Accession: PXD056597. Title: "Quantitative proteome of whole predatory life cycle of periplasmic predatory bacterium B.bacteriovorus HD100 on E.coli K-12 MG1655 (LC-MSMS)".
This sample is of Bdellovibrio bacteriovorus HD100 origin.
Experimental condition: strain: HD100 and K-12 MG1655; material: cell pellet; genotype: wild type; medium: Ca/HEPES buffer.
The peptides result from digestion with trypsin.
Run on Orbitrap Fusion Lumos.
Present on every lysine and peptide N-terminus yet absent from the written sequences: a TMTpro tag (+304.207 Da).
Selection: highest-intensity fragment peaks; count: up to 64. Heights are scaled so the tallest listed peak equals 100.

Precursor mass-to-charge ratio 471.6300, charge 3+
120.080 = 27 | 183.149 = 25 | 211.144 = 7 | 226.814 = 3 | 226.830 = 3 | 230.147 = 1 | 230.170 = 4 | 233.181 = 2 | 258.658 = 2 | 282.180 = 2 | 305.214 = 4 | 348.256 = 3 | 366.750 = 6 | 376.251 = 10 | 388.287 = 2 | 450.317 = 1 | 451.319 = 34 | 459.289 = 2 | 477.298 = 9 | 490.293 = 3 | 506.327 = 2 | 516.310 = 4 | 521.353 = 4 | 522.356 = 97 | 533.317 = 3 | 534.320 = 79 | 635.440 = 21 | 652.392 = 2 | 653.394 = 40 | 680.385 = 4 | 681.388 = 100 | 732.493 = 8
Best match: ATGFPIAK (99%)
Modified residues: only the fixed ones
Theoretical neutral mass: 1411.8684 Da
Mass error: -0.2 ppm
Bond coverage: 7 of 7
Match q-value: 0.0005
Protein: Carbamoyl-phosphate synthase (carB, Q6MPJ5)
Protein positions: 314-321
Order not shown by the fragments: none
Explained peaks:
120.080 = 27 F immonium | 183.149 = 25 internal PI-CO | 211.144 = 7 internal PI | 226.814 = 3 ? | 226.830 = 3 ? | 230.147 = 1 ? | 230.170 = 4 ? | 233.181 = 2 ? | 258.658 = 2 ? | 282.180 = 2 internal PIA | 305.214 = 4 tag ion | 348.256 = 3 a1 | 366.750 = 6 y4++ | 376.251 = 10 b1 | 388.287 = 2 ? | 450.317 = 1 ? | 451.319 = 34 y1 | 459.289 = 2 b2-H2O | 477.298 = 9 b2 | 490.293 = 3 ? | 506.327 = 2 a3 | 516.310 = 4 b3-H2O | 521.353 = 4 ? | 522.356 = 97 y2 | 533.317 = 3 ? | 534.320 = 79 b3 | 635.440 = 21 y3 | 652.392 = 2 ? | 653.394 = 40 a4 | 680.385 = 4 ? | 681.388 = 100 b4 | 732.493 = 8 y4